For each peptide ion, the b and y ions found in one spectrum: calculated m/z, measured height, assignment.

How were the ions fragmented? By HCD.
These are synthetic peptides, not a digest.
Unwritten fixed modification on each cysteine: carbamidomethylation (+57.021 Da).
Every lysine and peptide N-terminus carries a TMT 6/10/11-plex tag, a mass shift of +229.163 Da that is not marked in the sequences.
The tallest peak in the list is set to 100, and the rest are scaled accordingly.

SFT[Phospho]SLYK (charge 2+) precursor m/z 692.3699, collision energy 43
376.276 ... 100 "y(1)+";
317.202 ... 95 "b(1)+";
539.339 ... 49 "y(2)+";
464.271 ... 24 "b(2)+";
739.455 ... 21 "y(4)+"

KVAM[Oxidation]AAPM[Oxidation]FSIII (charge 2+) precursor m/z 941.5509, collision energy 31
762.920 ... 100 "b(10)++";
819.462 ... 51 "b(11)++";
1046.643 ... 50 "b(6)+";
719.404 ... 44 "b(9)++";
523.825 ... 37 "b(6)++";
876.004 ... 33 "b(12)++";
645.869 ... 29 "b(8)++";
836.459 ... 9 "y(7)+";
975.606 ... 8 "b(5)+";
245.186 ... 7 "y(2)+";
572.352 ... 5 "b(7)++";
587.428 ... 5 "b(1)+";
686.497 ... 4 "b(2)+";
757.534 ... 4 "b(3)+";
904.569 ... 4 "b(4)+";
1290.731 ... 1 "b(8)+"

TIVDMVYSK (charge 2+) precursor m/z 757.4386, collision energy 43
658.397 ... 100 "b(4)+";
331.218 ... 83 "b(1)+";
376.276 ... 57 "y(1)+";
444.302 ... 52 "b(2)+";
626.371 ... 40 "y(3)+";
463.308 ... 38 "y(2)+";
789.438 ... 37 "b(5)+";
543.370 ... 21 "b(3)+";
888.506 ... 14 "b(6)+";
856.480 ... 13 "y(5)+";
725.440 ... 12 "y(4)+";
971.507 ... 10 "y(6)+";
1070.575 ... 6 "y(7)+";
1051.570 ... 3 "b(7)+";
1183.659 ... 2 "y(8)+"